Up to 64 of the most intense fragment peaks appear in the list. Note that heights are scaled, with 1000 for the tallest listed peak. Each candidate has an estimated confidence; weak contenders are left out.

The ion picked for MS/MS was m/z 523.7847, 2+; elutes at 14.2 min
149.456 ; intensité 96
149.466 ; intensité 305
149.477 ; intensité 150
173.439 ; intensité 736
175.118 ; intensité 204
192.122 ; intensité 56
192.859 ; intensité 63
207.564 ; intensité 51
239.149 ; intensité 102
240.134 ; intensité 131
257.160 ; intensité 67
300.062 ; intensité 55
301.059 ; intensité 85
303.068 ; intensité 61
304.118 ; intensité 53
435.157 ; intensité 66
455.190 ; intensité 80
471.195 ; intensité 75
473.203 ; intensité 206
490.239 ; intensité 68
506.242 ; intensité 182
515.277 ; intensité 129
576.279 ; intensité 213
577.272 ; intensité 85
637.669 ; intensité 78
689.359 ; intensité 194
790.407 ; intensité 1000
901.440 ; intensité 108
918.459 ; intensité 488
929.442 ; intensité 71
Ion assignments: y1 175.118, b2-H2O 239.149, b2-NH3 240.134, b2 257.160, prec-NH3 2+ 515.277, y5 576.279, y6 689.359, y7 790.407, y8-NH3 901.440, y8 918.459
Ranking: {"KQTLSNAER": "99%"}
Mods: none | Chemical formula: C42H75N15O16 | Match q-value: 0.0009 | From protein: DNA mismatch repair protein MutS (mutS, Q187T6) | Neutral mass: 1045.555 Da | Order taken from the database: S5-E8

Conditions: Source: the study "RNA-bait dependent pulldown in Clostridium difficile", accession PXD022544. The biological material was derived from Clostridioides difficile 630. The sample: strain: 630; material: cell lysate; extract: RNA-bait pull-down eluate (streptavidin beads). Enzyme: trypsin. Spectra were acquired by HCD fragmentation; the instrument was Orbitrap Fusion.